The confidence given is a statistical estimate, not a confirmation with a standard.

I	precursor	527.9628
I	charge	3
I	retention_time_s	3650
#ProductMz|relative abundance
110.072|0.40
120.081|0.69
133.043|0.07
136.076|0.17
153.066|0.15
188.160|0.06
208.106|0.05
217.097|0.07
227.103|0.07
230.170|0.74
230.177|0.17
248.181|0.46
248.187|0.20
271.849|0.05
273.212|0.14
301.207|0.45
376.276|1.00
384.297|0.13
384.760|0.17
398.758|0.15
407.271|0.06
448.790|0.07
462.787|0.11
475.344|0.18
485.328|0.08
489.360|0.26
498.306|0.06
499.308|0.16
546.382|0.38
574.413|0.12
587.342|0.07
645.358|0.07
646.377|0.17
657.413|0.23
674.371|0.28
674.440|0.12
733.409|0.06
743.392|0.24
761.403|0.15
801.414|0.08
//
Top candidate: [+229.1629]-APEFSM[+15.9949]QGLK[+229.1629] (0.99)
Monoisotopic mass: 1580.8638 Da
Error: +1.7 ppm
Explained intensity: 62%
Cleavages seen: 7 of 9
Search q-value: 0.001
Organism: Homo sapiens
Measured neutral mass: 1580.867 Da
Residues whose order the peaks leave open: P2-F4
Fragment assignments:
376.276: y1
489.360: y2
546.382: y3
674.440: y4
301.207: b1
674.371: b4
761.403: b5
657.413: y4-NH3
743.392: b5-H2O
273.212: a1
499.308: a3
646.377: a4
733.409: a5
227.103: internal PE
120.081: immonium F
230.170: tag ion

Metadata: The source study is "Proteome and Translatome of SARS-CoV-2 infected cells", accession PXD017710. Sample from Homo sapiens. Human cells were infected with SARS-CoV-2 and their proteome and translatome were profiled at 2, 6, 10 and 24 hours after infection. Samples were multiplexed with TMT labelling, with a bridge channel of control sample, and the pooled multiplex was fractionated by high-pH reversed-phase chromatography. Sample details: run type: fraction series; material: cells; fraction: 6. Proteins were proteolysed with trypsin. The measurements used Q Exactive HF as the mass spectrometer and HCD for fragmentation.